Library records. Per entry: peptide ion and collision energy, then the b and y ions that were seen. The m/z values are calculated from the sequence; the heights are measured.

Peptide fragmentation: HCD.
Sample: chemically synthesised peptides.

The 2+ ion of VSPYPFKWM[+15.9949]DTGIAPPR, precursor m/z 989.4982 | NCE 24
1) 175.119 (rel. 464) (y1)
2) 369.224 (rel. 3206) (y3)
3) 440.262 (rel. 979) (y4)
4) 447.224 (rel. 770) (b4)
5) 610.367 (rel. 383) (y6)
6) 711.415 (rel. 2812) (y7)
7) 766.390 (rel. 6470) (y13(2+))
8) 819.440 (rel. 761) (b7)
9) 826.442 (rel. 643) (y8)
10) 896.448 (rel. 10000) (y15(2+))
11) 939.964 (rel. 1820) (y16(2+))
12) 973.477 (rel. 1187) (y9)
13) 1005.519 (rel. 516) (b8)
14) 1159.556 (rel. 2302) (y10)
15) 1267.582 (rel. 1378) (b10)
16) 1287.651 (rel. 551) (y11)
17) 1531.773 (rel. 2720) (y13)
18) 1609.772 (rel. 999) (b14)
19) 1694.836 (rel. 386) (y14)

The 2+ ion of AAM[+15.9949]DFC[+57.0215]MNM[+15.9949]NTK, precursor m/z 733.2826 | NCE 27
1) 143.081 (rel. 2617) (b2)
2) 147.113 (rel. 3142) (y1)
3) 248.160 (rel. 3025) (y2)
4) 290.117 (rel. 1833) (b3)
5) 362.203 (rel. 4653) (y3)
6) 405.144 (rel. 1516) (b4)
7) 509.239 (rel. 4185) (y4)
8) 552.212 (rel. 3733) (b5)
9) 662.245 (rel. 7178) (y10(2+))
10) 697.764 (rel. 1566) (y11(2+))
11) 754.322 (rel. 6406) (y6)
12) 914.353 (rel. 10000) (y7)
13) 1061.421 (rel. 5991) (y8)
14) 1176.448 (rel. 8638) (y9)

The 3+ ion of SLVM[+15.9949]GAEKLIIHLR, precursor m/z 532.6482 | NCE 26
1) 175.119 (rel. 381) (y1)
2) 201.123 (rel. 3076) (b2)
3) 213.135 (rel. 168) (y3(2+))
4) 269.677 (rel. 368) (y4(2+))
5) 288.203 (rel. 238) (y2)
6) 300.192 (rel. 731) (b3)
7) 326.219 (rel. 265) (y5(2+))
8) 382.761 (rel. 196) (y6(2+))
9) 416.715 (rel. 372) (b8(2+))
10) 425.262 (rel. 1304) (y3)
11) 446.808 (rel. 200) (y7(2+))
12) 447.227 (rel. 329) (b4)
13) 473.257 (rel. 358) (b9(2+))
14) 529.799 (rel. 192) (b10(2+))
15) 538.346 (rel. 2563) (y4)
16) 546.848 (rel. 205) (y9(2+))
17) 575.359 (rel. 3103) (y10(2+))
18) 648.876 (rel. 6265) (y11(2+))
19) 651.430 (rel. 1011) (y5)
20) 654.871 (rel. 78) (b12(2+))
21) 698.411 (rel. 10000) (y12(2+))
22) 704.328 (rel. 285) (b7)
23) 754.953 (rel. 193) (y13(2+))
24) 764.514 (rel. 431) (y6)
25) 832.423 (rel. 479) (b8)
26) 892.609 (rel. 142) (y7)
27) 945.507 (rel. 842) (b9)
28) 1058.591 (rel. 307) (b10)

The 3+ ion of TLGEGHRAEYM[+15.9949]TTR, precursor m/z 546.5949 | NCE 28
1) 175.119 (rel. 67) (y1)
2) 215.139 (rel. 1028) (b2)
3) 272.160 (rel. 153) (b3)
4) 276.167 (rel. 10) (y2)
5) 344.160 (rel. 31) (y5(2+))
6) 376.196 (rel. 48) (b7(2+))
7) 377.214 (rel. 31) (y3)
8) 401.203 (rel. 66) (b4)
9) 411.714 (rel. 11) (b8(2+))
10) 476.236 (rel. 75) (b9(2+))
11) 522.251 (rel. 143) (y8(2+))
12) 524.250 (rel. 75) (y4)
13) 557.767 (rel. 33) (b10(2+))
14) 590.780 (rel. 176) (y9(2+))
15) 595.283 (rel. 13) (b6)
16) 619.291 (rel. 1062) (y10(2+))
17) 631.285 (rel. 14) (b11(2+))
18) 683.812 (rel. 479) (y11(2+))
19) 687.313 (rel. 84) (y5)
20) 712.323 (rel. 10000) (y12(2+))
21) 768.865 (rel. 485) (y13(2+))
22) 887.393 (rel. 32) (y7)
23) 951.464 (rel. 10) (b9)